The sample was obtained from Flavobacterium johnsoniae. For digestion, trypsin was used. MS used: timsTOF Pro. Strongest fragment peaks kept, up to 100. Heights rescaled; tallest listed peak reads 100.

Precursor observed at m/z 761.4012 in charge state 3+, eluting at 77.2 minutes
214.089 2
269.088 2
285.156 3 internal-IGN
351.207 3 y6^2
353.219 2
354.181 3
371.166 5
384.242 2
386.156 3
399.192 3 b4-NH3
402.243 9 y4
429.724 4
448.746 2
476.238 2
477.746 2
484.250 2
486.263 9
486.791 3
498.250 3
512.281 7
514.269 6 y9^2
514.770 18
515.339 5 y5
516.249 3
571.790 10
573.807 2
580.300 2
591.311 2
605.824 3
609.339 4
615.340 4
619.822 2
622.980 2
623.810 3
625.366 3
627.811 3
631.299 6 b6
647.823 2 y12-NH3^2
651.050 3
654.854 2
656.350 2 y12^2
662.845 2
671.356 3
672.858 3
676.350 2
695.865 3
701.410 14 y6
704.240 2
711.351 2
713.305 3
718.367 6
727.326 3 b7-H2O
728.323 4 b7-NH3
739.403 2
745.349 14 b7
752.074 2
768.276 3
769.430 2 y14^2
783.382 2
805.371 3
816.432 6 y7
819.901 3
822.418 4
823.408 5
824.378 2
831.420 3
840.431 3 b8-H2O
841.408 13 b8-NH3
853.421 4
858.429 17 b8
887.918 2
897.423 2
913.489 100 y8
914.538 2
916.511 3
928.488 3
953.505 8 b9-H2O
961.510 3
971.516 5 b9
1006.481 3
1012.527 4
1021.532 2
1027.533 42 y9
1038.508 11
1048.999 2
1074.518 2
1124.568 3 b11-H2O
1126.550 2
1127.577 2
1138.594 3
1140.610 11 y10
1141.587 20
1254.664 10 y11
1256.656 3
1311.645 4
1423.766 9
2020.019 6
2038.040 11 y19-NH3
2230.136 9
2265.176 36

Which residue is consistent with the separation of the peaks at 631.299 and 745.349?
The match is asparagine (N): gap 114.050, residue mass 114.043.

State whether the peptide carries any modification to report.
None to report.

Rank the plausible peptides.
* INTSTNNIIGNINPDWIGGIR	firm, 99%

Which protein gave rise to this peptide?
SusC-like TonB-dependent receptor (Fjoh_0403, A5FMY7), residues 884 to 904.

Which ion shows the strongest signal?
m/z 913.489 is labelled y8, which refers to the last 8 residues (PDWIGGIR), charge 1+.

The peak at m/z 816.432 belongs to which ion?
The signal at m/z 816.432 is annotated y7: the last 7 residues (DWIGGIR), charge 1+.